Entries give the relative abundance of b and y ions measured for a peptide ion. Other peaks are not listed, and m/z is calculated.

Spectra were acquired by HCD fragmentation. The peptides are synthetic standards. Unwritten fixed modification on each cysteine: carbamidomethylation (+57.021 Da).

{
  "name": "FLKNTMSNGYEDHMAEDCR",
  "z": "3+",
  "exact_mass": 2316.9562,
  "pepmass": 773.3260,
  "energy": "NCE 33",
  "mz_values": [175.119, 261.160, 335.150, 450.177, 459.681, 503.298, 579.219, 581.716, 650.256, 691.759, 748.780, 781.297, 792.296, 857.816, 908.340, 918.356, 965.362, 1029.409, 1033.383, 1162.425, 1382.510],
  "intensity_values": [11, 11, 100, 7, 10, 14, 14, 3, 44, 5, 12, 40, 29, 16, 18, 30, 27, 19, 6, 12, 5],
  "ann": ["y1", "b2", "y2", "y3", "y7++", "b4", "y4", "y9++", "y5", "y11++", "y12++", "y6", "y13++", "y14++", "y15++", "y7", "y16++", "y17++", "y8", "y9", "y11"]
}

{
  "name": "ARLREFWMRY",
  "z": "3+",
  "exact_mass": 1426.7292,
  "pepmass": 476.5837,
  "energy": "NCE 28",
  "mz_values": [182.081, 228.146, 249.169, 313.690, 338.182, 469.223, 480.264, 544.261, 545.784, 600.803, 655.302, 802.370, 931.413],
  "intensity_values": [100, 5, 18, 22, 9, 58, 11, 9, 29, 65, 55, 24, 10],
  "ann": ["y1", "b2", "b4++", "b5++", "y2", "y3", "b7++", "y7++", "b8++", "y8++", "y4", "y5", "y6"]
}

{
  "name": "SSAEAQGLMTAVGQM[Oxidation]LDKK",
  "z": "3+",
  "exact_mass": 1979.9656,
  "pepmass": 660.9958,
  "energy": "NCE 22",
  "mz_values": [147.113, 175.071, 246.108, 275.208, 375.151, 446.188, 574.247, 619.318, 675.860, 704.370, 768.400, 803.918, 868.440, 903.958],
  "intensity_values": [5, 22, 10, 5, 19, 16, 10, 5, 6, 57, 67, 100, 62, 61],
  "ann": ["y1", "b2", "b3", "y2", "b4", "b5", "b6", "y11++", "y12++", "y13++", "y14++", "y15++", "y16++", "y17++"]
}

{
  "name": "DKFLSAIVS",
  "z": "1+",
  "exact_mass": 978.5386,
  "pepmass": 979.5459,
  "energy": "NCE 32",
  "mz_values": [205.118, 244.129, 391.198, 504.282, 591.314, 662.351, 775.435, 874.503],
  "intensity_values": [5, 26, 45, 51, 15, 100, 74, 38],
  "ann": ["y2", "b2", "b3", "b4", "b5", "b6", "b7", "b8"]
}